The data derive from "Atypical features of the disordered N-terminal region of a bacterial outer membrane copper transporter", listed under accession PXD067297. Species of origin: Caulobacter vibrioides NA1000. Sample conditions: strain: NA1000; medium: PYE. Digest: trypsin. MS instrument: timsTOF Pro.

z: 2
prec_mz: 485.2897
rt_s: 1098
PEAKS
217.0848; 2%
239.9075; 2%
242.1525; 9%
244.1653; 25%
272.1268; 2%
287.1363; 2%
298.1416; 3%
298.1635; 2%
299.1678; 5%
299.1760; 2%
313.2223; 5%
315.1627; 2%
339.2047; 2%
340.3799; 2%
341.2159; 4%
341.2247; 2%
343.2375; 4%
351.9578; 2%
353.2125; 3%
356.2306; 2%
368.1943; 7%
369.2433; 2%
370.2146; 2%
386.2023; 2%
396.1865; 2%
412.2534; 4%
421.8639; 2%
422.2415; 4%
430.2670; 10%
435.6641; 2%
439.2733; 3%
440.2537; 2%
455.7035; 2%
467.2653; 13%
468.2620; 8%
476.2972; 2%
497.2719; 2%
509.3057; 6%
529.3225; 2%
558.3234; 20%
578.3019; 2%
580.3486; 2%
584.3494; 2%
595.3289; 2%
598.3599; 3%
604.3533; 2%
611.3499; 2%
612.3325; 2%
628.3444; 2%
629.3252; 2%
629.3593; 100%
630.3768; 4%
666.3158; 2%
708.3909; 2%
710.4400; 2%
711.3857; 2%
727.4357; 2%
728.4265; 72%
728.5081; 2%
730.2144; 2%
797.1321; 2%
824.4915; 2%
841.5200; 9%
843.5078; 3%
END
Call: GAIVAQSVPK
Estimated probability: 99%
Could also be: none in contention
Mods: none; Chemical formula: C43H76N12O13; Theoretical neutral mass: 968.5655 Da; Precursor error: -0.7 ppm; Backbone bonds with an ion: 7 of 9; Observed mass: 968.565 Da
Interpreted peaks: 242.1525 b3, 244.1653 y2, 287.1363 int AQS, 313.2223 a4, 341.2159 b4, 343.2375 y3, 386.2023 int VAQS, 412.2534 b5, 430.2670 y4, 558.3234 y5, 611.3499 y6-18, 612.3325 y6-17, 629.3593 y6, 708.3909 b8-18, 728.4265 y7, 824.4915 y8-17, 841.5200 y8